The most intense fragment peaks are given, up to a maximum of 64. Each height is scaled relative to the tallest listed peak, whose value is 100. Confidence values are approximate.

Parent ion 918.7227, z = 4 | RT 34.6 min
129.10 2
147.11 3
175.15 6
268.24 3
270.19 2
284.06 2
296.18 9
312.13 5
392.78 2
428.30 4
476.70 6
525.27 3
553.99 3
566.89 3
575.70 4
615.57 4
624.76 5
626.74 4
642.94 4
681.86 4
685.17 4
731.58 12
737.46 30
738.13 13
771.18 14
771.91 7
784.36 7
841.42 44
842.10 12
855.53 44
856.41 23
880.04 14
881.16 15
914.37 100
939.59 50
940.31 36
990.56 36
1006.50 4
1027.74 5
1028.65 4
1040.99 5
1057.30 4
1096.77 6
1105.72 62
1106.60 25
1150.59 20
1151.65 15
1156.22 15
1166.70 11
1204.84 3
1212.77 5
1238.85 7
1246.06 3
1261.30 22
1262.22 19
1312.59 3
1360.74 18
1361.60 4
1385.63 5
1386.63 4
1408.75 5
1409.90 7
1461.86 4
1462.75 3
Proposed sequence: LRGTQEVAPPTPLTPTSHTANTSPRPVSGMERER as its M+1 isotope
Confidence: weak
Not ruled out: n/a
Fragment assignments: 175.15 -> y1 +R; 1006.50 -> y18++; 1057.30 -> y19++ +T; 1105.72 -> y20++ +P; 737.46 -> y20+++; 1156.22 -> y21++ +T; 1212.77 -> y22++ +L; 1261.30 -> y23++ +P; 841.42 -> y23+++; 1408.75 -> y26++ +PPT; 939.59 -> y26+++; 270.19 -> b2 +LR; 428.30 -> b4 +GT; 685.17 -> b6 +QE; 784.36 -> b7 +V; 392.78 -> b7++; 855.53 -> b8 +A; 525.27 -> b10++ +PP; 1150.59 -> b11 +T; 1360.74 -> b13 +PL; 1461.86 -> b14 +T; 1166.70 -> b33+++; 731.58 -> b14++ or y20-H2O+++; 771.18 -> y21+++ or b15-H2O++; 914.37 -> precursor-H2O++++; 856.41 -> b8 isotope; 1151.65 -> b11 isotope; 1361.60 -> b13 isotope; 1462.75 -> b14 isotope

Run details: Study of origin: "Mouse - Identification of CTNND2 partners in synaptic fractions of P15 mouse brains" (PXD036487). The sample was sourced from Mus musculus. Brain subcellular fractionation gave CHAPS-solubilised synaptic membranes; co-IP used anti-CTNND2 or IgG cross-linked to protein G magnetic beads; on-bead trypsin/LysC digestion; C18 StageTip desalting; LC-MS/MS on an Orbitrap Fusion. Recorded for this sample: strain: Swiss; material: brain synaptic membrane fraction; time: postnatal day 15. The peptides come from proteins digested with trypsin. Measured on Orbitrap Fusion (HCD). Fragment tolerance: 0.5 m/z.